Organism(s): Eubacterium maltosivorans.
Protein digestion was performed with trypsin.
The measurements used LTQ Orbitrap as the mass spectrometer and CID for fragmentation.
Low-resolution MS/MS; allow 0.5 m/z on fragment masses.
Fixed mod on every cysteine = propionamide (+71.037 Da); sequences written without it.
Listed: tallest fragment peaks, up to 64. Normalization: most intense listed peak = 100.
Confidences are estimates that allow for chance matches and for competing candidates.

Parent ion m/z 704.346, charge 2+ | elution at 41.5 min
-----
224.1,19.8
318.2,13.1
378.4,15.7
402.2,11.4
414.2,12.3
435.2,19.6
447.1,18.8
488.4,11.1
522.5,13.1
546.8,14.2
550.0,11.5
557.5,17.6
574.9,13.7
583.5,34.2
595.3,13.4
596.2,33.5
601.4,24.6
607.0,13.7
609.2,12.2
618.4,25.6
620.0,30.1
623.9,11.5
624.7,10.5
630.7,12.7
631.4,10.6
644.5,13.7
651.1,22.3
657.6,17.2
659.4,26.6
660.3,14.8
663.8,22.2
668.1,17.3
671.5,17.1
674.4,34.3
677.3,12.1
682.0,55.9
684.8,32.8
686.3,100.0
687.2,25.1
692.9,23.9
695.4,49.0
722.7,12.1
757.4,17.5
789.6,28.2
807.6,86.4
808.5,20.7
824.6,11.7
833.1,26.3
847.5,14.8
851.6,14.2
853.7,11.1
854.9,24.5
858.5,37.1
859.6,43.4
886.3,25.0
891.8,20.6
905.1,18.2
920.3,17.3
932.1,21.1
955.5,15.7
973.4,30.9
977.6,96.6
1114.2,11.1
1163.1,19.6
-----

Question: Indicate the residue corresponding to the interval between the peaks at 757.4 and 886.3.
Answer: For a gap of 128.9, the match is glutamate (E), with residue mass 129.0.

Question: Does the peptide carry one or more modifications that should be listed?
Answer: No, there is none to report.

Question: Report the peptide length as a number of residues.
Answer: 14 residues long.

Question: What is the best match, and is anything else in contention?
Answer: SETLGIVGESGCGK
Assignment confidence: confident, 99%

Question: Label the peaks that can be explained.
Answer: 318.2 b3, 378.4 y3, 435.2 y4, 488.4 b5, 596.2 y12^2, 601.4 b6, 651.1 y6, 695.4 prec-18^2, 757.4 b8, 807.6 y8, 808.5 y8 13C, 886.3 b9, 920.3 y9, 955.5 b10-18, 973.4 b10, 977.6 y10

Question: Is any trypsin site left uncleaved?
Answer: No, none.

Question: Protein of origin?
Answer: Dipeptide ABC transporter ATP-binding protein (CPZ25_008130, A0A4P9C706), residues 46 to 59.